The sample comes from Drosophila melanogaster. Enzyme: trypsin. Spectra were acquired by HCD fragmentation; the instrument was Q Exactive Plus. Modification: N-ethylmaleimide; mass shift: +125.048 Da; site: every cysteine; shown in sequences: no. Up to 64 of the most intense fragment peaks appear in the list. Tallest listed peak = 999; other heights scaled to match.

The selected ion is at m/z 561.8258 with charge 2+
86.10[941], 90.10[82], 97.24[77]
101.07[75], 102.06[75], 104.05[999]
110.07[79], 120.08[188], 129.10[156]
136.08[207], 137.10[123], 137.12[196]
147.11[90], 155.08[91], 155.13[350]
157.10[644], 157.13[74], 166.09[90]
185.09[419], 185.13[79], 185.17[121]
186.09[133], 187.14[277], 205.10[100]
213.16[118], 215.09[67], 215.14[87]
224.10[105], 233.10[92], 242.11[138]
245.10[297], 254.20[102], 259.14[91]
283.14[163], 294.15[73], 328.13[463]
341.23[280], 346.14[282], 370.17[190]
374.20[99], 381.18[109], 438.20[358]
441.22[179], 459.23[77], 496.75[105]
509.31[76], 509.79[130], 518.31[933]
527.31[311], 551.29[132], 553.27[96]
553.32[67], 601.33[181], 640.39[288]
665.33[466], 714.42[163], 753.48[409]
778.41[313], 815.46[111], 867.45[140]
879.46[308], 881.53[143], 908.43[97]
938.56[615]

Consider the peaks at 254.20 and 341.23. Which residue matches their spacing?
The step is 87.03; serine (S) has residue mass 87.03 and matches it.

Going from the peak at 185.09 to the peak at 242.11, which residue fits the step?
The observed gap, 57.02, agrees with the residue mass of glycine (G), 57.02.

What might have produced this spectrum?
{"SPGQLLWSVK(+8)": 0.99}

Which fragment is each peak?
imm. L/I at 86.10; imm. Q at 101.07; y1-18 at 137.12; internal PG at 155.08; y1 at 155.13; a2 at 157.10; b2 at 185.09; internal GQ at 186.09; b3-18 at 224.10; b3 at 242.11; y2 at 254.20; internal PGQ at 283.14; y3 at 341.23; b4 at 370.17; y9-18(2+) at 509.31; y9-17(2+) at 509.79; y9(2+) at 518.31; y4 at 527.31; p-17(2+) at 553.32; y5 at 640.39; y6 at 753.48; y7 at 881.53; y8 at 938.56

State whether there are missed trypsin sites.
Missed cleavages: none.